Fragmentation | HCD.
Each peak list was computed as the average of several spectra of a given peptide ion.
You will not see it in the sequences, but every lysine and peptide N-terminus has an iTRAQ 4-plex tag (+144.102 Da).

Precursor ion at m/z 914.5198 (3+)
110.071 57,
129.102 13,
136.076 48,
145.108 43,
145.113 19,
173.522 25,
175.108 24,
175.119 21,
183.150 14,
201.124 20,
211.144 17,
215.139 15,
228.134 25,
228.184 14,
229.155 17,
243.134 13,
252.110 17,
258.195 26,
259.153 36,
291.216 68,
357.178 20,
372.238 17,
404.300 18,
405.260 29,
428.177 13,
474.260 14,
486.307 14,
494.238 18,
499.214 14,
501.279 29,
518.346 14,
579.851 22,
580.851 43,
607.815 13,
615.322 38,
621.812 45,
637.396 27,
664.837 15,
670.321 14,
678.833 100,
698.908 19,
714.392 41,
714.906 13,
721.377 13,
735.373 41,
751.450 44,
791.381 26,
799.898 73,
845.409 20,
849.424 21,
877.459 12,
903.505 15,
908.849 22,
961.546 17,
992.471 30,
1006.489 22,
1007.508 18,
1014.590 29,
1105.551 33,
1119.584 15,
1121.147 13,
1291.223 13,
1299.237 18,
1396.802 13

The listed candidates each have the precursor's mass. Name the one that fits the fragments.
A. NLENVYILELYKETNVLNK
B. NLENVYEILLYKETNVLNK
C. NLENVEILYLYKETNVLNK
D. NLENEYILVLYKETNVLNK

Candidate B, NLENVYEILLYKETNVLNK. Ion types: b and y; matched: 14 for A, 16 for B, 13 for C and 11 for D.

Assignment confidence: 99%
Annotation:
136.08: imm. Y
145.11: intact tag
259.15: b1
291.22: y1
357.18: internal LEN
372.24: b2
405.26: y2
501.28: b3
518.35: y3
615.32: b4
698.91: y9^2+
714.39: b5
877.46: b6
908.85: p-17^3+
961.55: y7
1006.49: b7
1007.51: b7 isotope
1014.59: y14^2+
1119.58: b8
1121.15: y16^2+
1396.80: y9